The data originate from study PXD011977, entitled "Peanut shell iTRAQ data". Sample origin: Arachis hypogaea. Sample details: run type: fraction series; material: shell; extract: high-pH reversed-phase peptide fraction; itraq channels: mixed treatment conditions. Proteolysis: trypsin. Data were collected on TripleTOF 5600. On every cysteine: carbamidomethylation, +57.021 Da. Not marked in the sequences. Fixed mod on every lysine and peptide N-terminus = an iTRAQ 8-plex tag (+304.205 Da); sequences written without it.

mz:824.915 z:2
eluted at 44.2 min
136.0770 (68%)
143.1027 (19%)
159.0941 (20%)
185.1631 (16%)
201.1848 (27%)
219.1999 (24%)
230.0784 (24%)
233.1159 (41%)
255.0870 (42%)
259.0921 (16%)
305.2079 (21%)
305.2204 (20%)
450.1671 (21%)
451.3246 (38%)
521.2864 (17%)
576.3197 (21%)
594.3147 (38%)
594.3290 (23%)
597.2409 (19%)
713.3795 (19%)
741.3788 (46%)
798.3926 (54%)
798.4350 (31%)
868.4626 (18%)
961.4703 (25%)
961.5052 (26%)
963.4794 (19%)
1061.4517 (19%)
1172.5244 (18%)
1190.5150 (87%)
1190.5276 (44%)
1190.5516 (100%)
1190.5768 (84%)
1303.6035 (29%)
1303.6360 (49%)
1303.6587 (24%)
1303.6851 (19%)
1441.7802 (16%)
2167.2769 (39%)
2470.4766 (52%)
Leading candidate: GTMFGYNDLIVD
Match confidence: very strong
PTMs: only the fixed ones | Molecular formula: C67[13C]7H113N16[15N]O23S | Share of listed intensity explained: 31% | Cleavages seen: 6 of 11 | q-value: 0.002 | From protein: 3-deoxy-8-phosphooctulonate synthase (Ahy_A04g017877, A0A445DCB5) | Location: 167-178 | Species: Arachis hypogaea | Observed mass: 1647.815 Da | Cleavage: one end was not made by the enzyme | Residues whose order the peaks leave open: G1-M3, G5-Y6, N7-D8, V11-D12
Annotated peaks: 136.0770 immonium Y | 233.1159 y2 | 450.1671 internal-GYND | 576.3197 b3-H2O | 594.3290 b3 | 741.3788 b4 | 961.4703 b6 | 1172.5244 b8-H2O | 1190.5516 b8 | 1303.6360 b9